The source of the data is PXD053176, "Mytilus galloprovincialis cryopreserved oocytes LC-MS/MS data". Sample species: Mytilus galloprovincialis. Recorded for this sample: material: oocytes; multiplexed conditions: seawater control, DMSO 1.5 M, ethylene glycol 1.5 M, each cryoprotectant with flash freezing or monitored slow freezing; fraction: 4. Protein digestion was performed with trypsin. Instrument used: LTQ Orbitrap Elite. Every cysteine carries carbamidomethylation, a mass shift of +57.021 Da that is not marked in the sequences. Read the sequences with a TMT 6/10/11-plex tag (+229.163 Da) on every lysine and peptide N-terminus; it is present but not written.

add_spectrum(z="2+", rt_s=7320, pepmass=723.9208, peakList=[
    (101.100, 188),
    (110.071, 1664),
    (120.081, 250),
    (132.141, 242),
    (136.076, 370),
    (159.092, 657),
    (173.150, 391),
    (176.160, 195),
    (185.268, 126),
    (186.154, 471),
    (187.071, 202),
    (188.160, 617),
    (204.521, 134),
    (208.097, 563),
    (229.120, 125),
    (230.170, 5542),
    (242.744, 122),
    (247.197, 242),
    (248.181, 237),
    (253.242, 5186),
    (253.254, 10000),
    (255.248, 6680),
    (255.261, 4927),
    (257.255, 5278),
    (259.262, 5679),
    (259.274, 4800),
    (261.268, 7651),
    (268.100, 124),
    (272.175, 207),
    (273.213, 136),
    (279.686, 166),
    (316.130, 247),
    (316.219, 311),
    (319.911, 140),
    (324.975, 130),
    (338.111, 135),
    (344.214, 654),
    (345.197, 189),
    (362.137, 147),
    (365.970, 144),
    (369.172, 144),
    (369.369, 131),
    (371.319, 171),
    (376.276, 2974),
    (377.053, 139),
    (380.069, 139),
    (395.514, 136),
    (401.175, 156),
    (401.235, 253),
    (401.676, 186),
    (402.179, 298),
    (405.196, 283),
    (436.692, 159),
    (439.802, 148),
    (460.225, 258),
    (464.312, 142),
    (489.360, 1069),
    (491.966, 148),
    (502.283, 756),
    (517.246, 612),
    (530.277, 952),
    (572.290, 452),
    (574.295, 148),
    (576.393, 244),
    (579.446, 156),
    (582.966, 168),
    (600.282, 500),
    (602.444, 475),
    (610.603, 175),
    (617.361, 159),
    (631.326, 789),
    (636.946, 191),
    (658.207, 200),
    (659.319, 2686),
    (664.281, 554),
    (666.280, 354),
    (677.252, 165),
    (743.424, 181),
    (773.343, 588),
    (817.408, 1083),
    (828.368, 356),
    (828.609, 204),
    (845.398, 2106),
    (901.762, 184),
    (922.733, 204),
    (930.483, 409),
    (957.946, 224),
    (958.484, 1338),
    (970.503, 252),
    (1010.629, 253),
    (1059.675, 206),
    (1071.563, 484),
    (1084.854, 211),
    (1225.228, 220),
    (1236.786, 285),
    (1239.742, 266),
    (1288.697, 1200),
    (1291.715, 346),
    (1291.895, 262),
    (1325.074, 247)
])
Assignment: NGEEWLIK [99%]
Elemental formula: C61[13C]8H109N13[15N]2O18
Share of listed intensity explained: 25%
Bond coverage: 7 of 7
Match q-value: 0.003
Residues the ladder does not order: none
Peaks accounted for:
immonium W	159.092
whole tag	230.170
a1	316.219
b1	344.214
y1	376.276
b2	401.235
y2	489.360
a3	502.283
b3	530.277
y3	602.444
a4	631.326
b4	659.319
a5	817.408
b5-NH3	828.368
b5	845.398
a6	930.483
b6	958.484
b7	1071.563